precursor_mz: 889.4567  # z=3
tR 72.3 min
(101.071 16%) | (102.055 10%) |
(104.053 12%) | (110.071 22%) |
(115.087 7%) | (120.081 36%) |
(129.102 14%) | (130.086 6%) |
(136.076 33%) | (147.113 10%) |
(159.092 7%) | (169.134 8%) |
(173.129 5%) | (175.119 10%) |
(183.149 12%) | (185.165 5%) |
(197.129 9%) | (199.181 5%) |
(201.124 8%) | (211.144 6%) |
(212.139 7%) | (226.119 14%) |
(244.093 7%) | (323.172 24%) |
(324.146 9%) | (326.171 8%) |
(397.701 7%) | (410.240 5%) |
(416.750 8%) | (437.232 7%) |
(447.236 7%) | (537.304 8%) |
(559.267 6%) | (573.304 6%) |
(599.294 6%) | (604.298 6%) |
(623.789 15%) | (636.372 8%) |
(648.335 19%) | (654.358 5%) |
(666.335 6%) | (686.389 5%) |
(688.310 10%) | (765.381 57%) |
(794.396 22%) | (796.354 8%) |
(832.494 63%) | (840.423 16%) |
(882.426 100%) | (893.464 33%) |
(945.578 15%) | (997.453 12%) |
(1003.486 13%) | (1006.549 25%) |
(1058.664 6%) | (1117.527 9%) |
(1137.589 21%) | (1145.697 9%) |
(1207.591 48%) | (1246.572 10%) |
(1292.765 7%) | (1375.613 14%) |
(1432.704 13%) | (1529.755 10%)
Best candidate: WHLTQQVIMPPQPIDPWFYGGR - 45%; alternatively WHITQQVIMPPQPIDPWFYGGR - 45%
Peak assignments (first sequence): y1 at 175.119, y5 at 599.294, y7 at 882.426, y8 at 997.453, y10 at 1207.591, y10++ at 604.298, y12 at 1432.704, y13 at 1529.755, y13++ at 765.381, b2 at 324.146, b3 at 437.232, b5 at 666.335, b6 at 794.396, b6++ at 397.701, b7 at 893.464, b7++ at 447.236, b8 at 1006.549, b9 at 1137.589, int. PI-CO at 183.149, int. PI at 211.144, int. PQ at 226.119, int. PPQ at 323.172, int. PID at 326.171, int. PPQPID at 648.335, Imm-Q at 101.071, Imm-M at 104.053, Imm-H at 110.071, Imm-F at 120.081, Imm-Y at 136.076, Imm-W at 159.092

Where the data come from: The digesting enzyme was trypsin. The spectra were recorded with HCD fragmentation.